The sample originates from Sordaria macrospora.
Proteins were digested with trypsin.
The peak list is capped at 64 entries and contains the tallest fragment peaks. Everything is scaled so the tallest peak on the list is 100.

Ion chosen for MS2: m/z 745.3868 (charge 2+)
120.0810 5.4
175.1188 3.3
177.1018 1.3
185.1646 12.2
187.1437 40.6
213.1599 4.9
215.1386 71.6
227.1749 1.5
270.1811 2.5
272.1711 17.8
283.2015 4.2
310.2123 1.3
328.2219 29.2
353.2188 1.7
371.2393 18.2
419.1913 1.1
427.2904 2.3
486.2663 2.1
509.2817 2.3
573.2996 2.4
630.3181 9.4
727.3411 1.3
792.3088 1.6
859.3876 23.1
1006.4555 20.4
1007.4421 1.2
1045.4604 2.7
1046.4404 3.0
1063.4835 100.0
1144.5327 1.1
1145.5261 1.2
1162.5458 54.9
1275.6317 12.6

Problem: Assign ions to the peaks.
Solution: y1+ +R = 175.12, y2+ +P = 272.17, y3+ +V = 371.24, y4+ +D = 486.27, y5+ +S = 573.30, y6+ +G = 630.32, y8+ +DN = 859.39, y9+ +F = 1006.46, y10+ +G = 1063.48, y11+ +V = 1162.55, y12+ +I = 1275.63, b2+ +TL = 215.14, b3+ +I = 328.22, b4+ +V = 427.29, y7-NH3+ = 727.34, y10-H2O+ = 1045.46, y11-H2O+ = 1144.53, y11-NH3+ = 1145.53, b3-H2O+ = 310.21, a2+ = 187.14, IV-CO internal = 185.16, IV internal = 213.16, LI internal = 227.17, IVG internal = 270.18, VGFD internal = 419.19, immonium F = 120.08

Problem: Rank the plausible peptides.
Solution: TLIVGFDNGSDVPR
Est. probability: 99%